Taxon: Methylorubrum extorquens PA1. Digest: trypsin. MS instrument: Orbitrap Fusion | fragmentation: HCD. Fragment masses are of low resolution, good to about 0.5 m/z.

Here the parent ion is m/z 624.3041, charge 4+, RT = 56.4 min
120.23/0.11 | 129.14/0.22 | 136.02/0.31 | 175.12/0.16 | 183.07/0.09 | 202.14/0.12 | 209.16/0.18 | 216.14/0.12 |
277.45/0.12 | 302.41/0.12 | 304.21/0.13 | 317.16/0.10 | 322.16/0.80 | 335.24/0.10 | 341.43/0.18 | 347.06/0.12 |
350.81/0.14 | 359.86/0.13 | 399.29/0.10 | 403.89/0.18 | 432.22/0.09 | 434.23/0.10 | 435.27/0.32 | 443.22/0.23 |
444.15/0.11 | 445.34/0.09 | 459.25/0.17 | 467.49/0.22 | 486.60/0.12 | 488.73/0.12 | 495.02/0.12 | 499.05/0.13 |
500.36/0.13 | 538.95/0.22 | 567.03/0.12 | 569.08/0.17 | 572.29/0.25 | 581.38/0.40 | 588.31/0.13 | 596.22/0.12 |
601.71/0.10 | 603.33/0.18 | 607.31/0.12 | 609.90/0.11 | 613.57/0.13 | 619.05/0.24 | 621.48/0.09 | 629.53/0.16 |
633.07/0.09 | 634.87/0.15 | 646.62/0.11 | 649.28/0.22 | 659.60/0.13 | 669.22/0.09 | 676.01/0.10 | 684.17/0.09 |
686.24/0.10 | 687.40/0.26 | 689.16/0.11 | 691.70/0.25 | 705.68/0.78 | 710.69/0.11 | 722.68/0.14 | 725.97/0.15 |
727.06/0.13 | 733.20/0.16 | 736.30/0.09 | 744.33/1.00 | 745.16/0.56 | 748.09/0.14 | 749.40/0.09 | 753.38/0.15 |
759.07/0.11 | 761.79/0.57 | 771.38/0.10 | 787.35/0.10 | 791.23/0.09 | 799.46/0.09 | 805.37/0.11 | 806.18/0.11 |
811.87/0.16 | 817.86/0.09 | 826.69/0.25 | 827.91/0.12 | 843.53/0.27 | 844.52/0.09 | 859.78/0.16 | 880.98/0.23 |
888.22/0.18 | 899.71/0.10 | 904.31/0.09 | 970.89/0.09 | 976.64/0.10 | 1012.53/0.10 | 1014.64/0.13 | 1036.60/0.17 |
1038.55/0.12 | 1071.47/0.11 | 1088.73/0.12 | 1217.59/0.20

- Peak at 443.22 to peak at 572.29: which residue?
  It works out to 129.07, which fits glutamate (E) (residue mass 129.04).

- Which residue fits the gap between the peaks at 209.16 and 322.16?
  A residue mass of 113.08, that of leucine or isoleucine (L/I), matches the observed gap of 113.00.

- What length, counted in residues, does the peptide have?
  Its length is 22 residues.

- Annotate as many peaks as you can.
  {"120.23": "Imm-F", "136.02": "Imm-Y", "175.12": "y1", "209.16": "b2", "302.41": "b6 2+", "304.21": "b3-H2O", "322.16": "b3", "435.27": "b4", "443.22": "y4", "572.29": "y5", "588.31": "b10 2+", "603.33": "b6", "687.40": "y6", "705.68": "b12 2+", "744.33": "y7", "745.16": "y7 M+1", "761.79": "b13 2+", "826.69": "b14 2+", "843.53": "y8", "844.52": "y8 M+1"}

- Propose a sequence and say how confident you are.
  1. AHILPAC[Carbamidomethyl]QHFAYLEVGDENGPR [99%]

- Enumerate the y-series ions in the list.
  y1, y4, y5, y6, y7 and y8.